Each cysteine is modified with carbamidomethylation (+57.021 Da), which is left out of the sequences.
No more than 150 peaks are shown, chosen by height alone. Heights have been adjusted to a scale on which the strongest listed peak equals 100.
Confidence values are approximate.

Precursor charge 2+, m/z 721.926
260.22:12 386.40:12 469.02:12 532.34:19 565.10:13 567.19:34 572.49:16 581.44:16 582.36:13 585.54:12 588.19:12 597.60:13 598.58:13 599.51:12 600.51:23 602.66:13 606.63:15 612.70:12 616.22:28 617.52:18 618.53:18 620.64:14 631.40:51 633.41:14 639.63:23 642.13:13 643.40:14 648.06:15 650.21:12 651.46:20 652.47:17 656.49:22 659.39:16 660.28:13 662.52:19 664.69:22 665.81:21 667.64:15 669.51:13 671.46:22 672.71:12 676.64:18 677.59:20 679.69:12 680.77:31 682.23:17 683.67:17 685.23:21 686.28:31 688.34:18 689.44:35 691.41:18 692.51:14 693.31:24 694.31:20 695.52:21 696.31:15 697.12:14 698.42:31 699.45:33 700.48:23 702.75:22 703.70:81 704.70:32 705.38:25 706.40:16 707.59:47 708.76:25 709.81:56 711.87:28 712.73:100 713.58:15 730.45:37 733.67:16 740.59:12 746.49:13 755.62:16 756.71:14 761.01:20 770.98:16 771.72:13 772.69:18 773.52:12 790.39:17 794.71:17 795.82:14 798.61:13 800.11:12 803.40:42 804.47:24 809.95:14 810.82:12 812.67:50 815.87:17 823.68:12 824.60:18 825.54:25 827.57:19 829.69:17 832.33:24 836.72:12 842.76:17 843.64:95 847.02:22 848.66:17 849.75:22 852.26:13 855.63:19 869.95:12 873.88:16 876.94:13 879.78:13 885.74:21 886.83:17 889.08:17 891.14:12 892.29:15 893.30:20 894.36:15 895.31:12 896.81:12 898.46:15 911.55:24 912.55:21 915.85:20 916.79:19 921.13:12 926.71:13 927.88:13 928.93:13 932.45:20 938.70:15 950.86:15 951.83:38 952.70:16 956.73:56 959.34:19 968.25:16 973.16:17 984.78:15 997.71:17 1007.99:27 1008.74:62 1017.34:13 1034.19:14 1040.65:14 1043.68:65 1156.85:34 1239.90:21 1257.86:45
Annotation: y4 = 532.34 | y5 +V = 631.40 | y6 +V = 730.45 | y7 +L = 843.64 | y8 +L = 956.73 | y9 +S = 1043.68 | y10 +L = 1156.85 | y11 +T = 1257.86 | b6 = 600.51 | b8 +LV = 812.67 | b7-H2O = 695.52 | p-H2O(2+) = 712.73
Putative peptide: GKTLSLLVVELDR (99%)
Modified residues: none
Chemical formula: C64H115N17O20
Calculated mass: 1441.8504 Da
Matched intensity: 18%
Bonds covered: 8 of 12
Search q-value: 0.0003
Protein match: Small ribosomal subunit protein bS1 homolog (ypfD, P38494)
Organism: Bacillus subtilis

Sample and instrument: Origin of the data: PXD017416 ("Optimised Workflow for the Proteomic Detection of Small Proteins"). The biological material was derived from Bacillus subtilis subsp. subtilis str. 168. Cells sonicated; optional small-protein enrichment on 8.5 nm pore styrene-divinylbenzene resin; TCEP/iodoacetamide; digestion with trypsin, Lys-C or Arg-C (RapiGest in main experiment); C18 tips; nanoLC C18 20 cm; top20 CID on Orbitrap Elite or top10 HCD on Q Exactive. Sample conditions: strain: 168 trp+; material: cells (intracellular proteins); extract: Arg-C digest; method: LTQ Orbitrap Elite, CID. The proteins underwent trypsin digestion. Fragmentation was done with CID. Fragment masses are of low resolution, good to about 0.5 m/z.